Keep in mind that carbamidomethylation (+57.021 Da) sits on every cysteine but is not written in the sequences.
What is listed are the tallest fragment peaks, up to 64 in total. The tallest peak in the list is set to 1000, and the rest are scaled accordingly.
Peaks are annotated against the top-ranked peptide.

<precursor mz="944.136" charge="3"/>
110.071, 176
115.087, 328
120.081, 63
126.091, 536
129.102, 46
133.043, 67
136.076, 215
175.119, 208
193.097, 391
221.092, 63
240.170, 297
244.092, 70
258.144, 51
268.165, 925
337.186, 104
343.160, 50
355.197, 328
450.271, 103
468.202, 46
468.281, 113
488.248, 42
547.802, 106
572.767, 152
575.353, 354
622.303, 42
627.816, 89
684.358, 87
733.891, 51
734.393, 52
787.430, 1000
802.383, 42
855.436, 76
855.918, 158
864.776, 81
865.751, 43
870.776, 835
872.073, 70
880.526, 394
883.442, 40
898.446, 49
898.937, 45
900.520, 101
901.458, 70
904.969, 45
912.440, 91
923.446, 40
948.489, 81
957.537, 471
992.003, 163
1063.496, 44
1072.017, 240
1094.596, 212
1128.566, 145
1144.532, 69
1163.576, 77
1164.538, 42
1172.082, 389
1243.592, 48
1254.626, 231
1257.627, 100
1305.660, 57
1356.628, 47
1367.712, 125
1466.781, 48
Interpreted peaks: {"y1 +R": 175.119, "y5": 575.353, "y7 +PD": 787.430, "y8 +I": 900.520, "y9 +G": 957.537, "y10 +H": 1094.596, "y10^2": 547.802, "y11 +C": 1254.626, "y11^2": 627.816, "y12 +I": 1367.712, "y12^2": 684.358, "y13 +V": 1466.781, "y13^2": 733.891, "y15^2 +NE": 855.436, "y16^2 +V": 904.969, "y17^2 +S": 948.489, "y18^2 +S": 992.003, "y19^2 +C": 1072.017, "y20^2 +L": 1128.566, "y21^2 +S": 1172.082, "y23^2 +PK(ac)": 1305.660, "y23^3": 870.776, "b2 +GY": 221.092, "b4 +PK(ac)": 488.248, "y19-NH3^2": 1063.496, "y21-NH3^2": 1163.576, "a2": 193.097, "internal PK(ac)-CO": 240.170, "internal NE": 244.092, "internal K(ac)S": 258.144, "internal PK(ac)": 268.165, "internal PK(ac)S-H2O": 337.186, "internal VNE": 343.160, "internal PK(ac)S": 355.197, "internal ICHG": 468.202, "internal PK(ac)SL": 468.281, "H immonium": 110.071, "K(ac)-NH3 immonium": 126.091, "C(cam) immonium": 133.043, "Y immonium": 136.076, "y13^2 13C": 734.393}
Top candidate: GYPK(ac)SLCSSVNEVICHGIPDSTVLR
P(correct): 0.99
Molecular formula: C121H196N34O40S2; Calculated monoisotopic mass: 2829.3790 Da; Cleavages seen: 17 of 24; Protein: Methionine aminopeptidase (map, Q9RKR2); Position in protein: 99-123; Taxon: Streptomyces coelicolor; Observed mass: 2829.386 Da

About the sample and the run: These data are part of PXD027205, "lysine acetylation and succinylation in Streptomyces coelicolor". The sample was obtained from Streptomyces coelicolor. Conditions of this sample: strain: M145; material: mycelium cells; medium: TSB with 50 mM glucose; time: log phase, 2 days. Proteolysis: trypsin. How were the spectra acquired? On Q Exactive HF-X, using HCD.